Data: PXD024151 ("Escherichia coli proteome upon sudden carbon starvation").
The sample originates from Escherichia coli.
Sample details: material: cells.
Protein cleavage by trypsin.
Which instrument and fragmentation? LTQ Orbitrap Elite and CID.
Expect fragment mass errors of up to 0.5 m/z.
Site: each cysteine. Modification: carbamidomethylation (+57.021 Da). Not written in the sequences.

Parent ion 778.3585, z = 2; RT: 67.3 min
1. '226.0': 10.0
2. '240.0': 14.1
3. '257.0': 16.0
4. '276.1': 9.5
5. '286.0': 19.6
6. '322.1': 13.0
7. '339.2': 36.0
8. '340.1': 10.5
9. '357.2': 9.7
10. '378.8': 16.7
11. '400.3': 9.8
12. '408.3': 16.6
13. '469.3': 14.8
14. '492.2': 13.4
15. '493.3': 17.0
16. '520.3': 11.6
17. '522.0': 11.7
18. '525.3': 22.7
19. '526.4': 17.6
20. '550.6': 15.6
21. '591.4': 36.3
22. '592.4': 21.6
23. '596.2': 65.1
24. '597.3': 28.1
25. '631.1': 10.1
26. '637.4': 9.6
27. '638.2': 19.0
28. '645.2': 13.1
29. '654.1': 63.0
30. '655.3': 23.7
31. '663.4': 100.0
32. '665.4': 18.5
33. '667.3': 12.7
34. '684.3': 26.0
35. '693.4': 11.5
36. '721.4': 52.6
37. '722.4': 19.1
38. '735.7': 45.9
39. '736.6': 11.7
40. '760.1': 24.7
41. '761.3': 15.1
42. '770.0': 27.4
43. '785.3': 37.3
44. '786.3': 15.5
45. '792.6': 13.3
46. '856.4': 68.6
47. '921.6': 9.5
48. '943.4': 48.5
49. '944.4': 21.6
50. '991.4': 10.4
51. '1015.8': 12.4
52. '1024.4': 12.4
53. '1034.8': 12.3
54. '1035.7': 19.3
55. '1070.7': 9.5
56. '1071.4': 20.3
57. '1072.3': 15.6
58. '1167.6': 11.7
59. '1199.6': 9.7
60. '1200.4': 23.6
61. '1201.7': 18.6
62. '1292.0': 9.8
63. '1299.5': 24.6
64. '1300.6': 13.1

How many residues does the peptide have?
The peptide is 14 residues long.

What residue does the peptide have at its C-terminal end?
The residue is arginine (R).

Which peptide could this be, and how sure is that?
#1 QQVEGASAMGQM(ox)FR (secure)

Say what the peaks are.
b2 = 257.0; y2 = 322.1; b3-NH3 = 339.2; y3 = 469.3; b5-NH3 = 525.3; b6-NH3 = 596.2; y5 = 654.1; y5 isotope = 655.3; y6 = 785.3; y6 isotope = 786.3; y7 = 856.4; y8 = 943.4; y8 isotope = 944.4; y10 = 1071.4; y10 isotope = 1072.3; y11 = 1200.4; y12 = 1299.5; y12 isotope = 1300.6

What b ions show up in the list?
b2.

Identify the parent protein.
Protein YdgA (ydgA, P77804), residues 437 to 450.